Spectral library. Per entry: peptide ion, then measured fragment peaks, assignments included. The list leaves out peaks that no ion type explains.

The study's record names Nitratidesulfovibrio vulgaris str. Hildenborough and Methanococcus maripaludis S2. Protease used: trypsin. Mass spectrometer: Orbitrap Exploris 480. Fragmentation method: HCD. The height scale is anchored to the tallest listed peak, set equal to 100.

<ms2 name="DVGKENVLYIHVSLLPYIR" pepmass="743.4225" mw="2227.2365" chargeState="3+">
<mass>110.072 136.076 175.119 186.124 187.108 209.140 215.103 237.135 343.163 511.256 529.265 531.295 548.321 549.328 605.874 634.837 643.310 661.407 672.056 684.371 687.406 705.082 719.383 725.345 727.888 737.742 774.492 850.504 855.462 861.523 915.022 960.592 1007.580 1008.081 1018.521 1097.664 1114.595 1131.608 1210.743 1373.793</mass>
<y>65 20 9 28 38 6 9 7 5 5 7 6 34 37 6 28 5 21 18 10 7 7 5 5 6 7 17 9 15 100 20 65 13 21 19 36 4 27 12 7</y>
<assignment>"immonium H" "immonium Y" "y1" "internal GK" "a2" "internal HV-28" "b2" "internal HV" "internal ENV" "b5-18" "b5" "y4-17" "y4" "y9(2+)" "y10(2+)" "b11(2+)" "b6" "y5" "y17(3+)" "b12(2+)" "y11(2+)" "y18(3+)" "b13-17(2+)" "b7-17" "b13(2+)" "prec-17(3+)" "y6" "y14(2+)" "b8" "y7" "y15(2+)" "y8" "y17(2+)" "y17(2+)+i" "b9" "y9" "b10-17" "b10" "y10" "y11"</assignment>
</ms2>
How sure: 0.99

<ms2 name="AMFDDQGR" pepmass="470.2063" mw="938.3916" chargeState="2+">
<mass>104.053 120.081 175.091 175.119 203.086 232.142 235.108 263.103 343.171 360.201 369.166 475.228 590.255 720.300 737.324 868.365</mass>
<y>7 24 45 5 13 3 3 3 2 23 3 25 44 3 100 3</y>
<assignment>"immonium M" "immonium F" "a2" "y1" "b2" "y2" "internal FD-28" "internal FD" "y3-17" "y3" "y6(2+)" "y4" "y5" "y6-17" "y6" "y7"</assignment>
</ms2>
How sure: 0.99

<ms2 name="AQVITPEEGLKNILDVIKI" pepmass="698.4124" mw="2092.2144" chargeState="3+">
<mass>101.072 172.109 183.077 185.166 200.103 213.161 215.140 242.187 260.197 282.147 299.171 314.208 356.147 373.283 472.352 587.377 677.921 700.464 790.968 832.487 841.494 889.024 898.036 927.603 938.568 939.056 947.571 1003.081 1055.670 1225.787 1354.831 1580.912</mass>
<y>3 4 32 11 100 12 6 9 36 4 30 6 4 5 7 3 5 5 59 5 44 3 35 3 3 5 40 8 4 3 3 9</y>
<assignment>"immonium Q" "a2" "b2-17" "internal VI-28" "b2" "internal VI" "internal IT" "y2-18" "y2" "b3-17" "b3" "internal VIT" "internal PEE" "y3" "y4" "y5" "y12(2+)" "y6" "y14(2+)" "y15-18(2+)" "y15(2+)" "y16-18(2+)" "y16(2+)" "y8" "y17-18(2+)" "y17-17(2+)" "y17(2+)" "y18-17(2+)" "y9" "y11" "y12" "y14"</assignment>
</ms2>
How sure: 0.99